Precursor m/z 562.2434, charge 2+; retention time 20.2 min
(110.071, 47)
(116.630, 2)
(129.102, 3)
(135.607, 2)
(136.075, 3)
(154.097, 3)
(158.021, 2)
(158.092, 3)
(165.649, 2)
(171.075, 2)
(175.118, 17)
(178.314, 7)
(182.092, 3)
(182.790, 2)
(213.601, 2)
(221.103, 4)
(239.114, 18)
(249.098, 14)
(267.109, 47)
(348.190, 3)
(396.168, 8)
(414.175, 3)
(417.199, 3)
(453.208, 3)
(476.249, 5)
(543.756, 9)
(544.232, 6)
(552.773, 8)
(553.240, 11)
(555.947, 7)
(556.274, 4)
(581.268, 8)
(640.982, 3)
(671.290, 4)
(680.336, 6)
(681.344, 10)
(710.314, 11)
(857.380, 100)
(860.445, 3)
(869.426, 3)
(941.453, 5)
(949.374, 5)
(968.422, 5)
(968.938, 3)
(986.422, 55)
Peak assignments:
mz,ion
175.12,y1
453.21,y3
581.27,y4
710.31,y5
857.38,y6
986.42,y7
267.11,b2
414.18,b3
671.29,b5
949.37,b7
158.09,y1-NH3
968.42,y7-H2O
249.10,b2-H2O
396.17,b3-H2O
239.11,a2
553.24,precursor-H2O(2+)
110.07,imm. H
136.08,imm. Y
Interpretation: HEFEQYDR [99%]
Modified residues: none
Molecular formula: C49H66N14O17
Share of listed intensity explained: 76%
Backbone bonds with an ion: 6 of 7
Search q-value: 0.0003
Measured neutral mass: 1122.472 Da
Stretches of unproven order: Y6-D7

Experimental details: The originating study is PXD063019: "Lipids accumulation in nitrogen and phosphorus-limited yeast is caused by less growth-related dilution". Species listed for the study: Yarrowia lipolytica and Rhodotorula toruloides. Recorded for this sample: strain: IFO0880; material: cells; method: label-free data-dependent acquisition, Orbitrap Fusion Lumos. The digesting enzyme was trypsin. Ion dissociation was performed by HCD.